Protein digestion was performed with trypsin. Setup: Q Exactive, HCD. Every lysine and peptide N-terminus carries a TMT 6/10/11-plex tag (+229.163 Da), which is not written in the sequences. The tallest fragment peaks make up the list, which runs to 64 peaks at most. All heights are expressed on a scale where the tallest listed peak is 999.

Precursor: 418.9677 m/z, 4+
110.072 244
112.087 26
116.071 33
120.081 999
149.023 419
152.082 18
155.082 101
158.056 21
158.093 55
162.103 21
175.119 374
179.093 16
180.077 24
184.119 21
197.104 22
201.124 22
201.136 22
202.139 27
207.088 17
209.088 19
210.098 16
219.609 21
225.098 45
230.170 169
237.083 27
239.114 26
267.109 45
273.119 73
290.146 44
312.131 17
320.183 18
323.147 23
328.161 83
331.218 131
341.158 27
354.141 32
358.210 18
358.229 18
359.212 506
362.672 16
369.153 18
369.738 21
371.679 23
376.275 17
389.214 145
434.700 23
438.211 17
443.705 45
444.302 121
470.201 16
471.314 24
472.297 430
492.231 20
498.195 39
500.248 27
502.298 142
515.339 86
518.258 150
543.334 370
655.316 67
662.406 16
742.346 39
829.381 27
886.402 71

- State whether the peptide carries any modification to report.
  Modifications to report: none.

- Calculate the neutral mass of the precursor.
  From (m/z − 1.00728) × 4 we get 1671.842 Da.

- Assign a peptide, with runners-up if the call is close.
  ELAFPGSSHEVDR
Posterior probability: 99%
Next best: n/a

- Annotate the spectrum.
  110.072: immonium H, 112.087: immonium R-NH3, 120.081: immonium F, 155.082: PG internal, 158.093: y1-NH3, 175.119: y1, 197.104: SH-CO internal, 207.088: SH-H2O internal, 225.098: SH internal, 230.170: cleaved tag, 239.114: HE-CO internal, 267.109: HE internal, 273.119: y2-NH3, 290.146: y2, 312.131: SSH internal, 328.161: y5²⁺, 331.218: a1, 354.141: SHE internal, 359.212: b1, 362.672: y6-H2O²⁺, 369.153: GSSH internal, 371.679: y6²⁺, 389.214: y3, 434.700: y8-H2O²⁺, 443.705: y8²⁺, 444.302: a2, 472.297: b2, 492.231: y9²⁺, 500.248: y4-H2O, 515.339: a3, 518.258: y4, 543.334: b3, 655.316: y5, 742.346: y6, 829.381: y7, 886.402: y8

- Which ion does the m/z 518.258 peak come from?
  The peak at m/z 518.258 is y4: the last 4 residues (EVDR), charge 1+.

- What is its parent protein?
  Provicilin (P02854, Pisum sativum), residues 398 to 410 (shared; other genes: 7).

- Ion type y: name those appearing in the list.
  y1, y2, y3, y4, y5, y6, y7, y8 and y9.

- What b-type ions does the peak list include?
  b1, b2 and b3.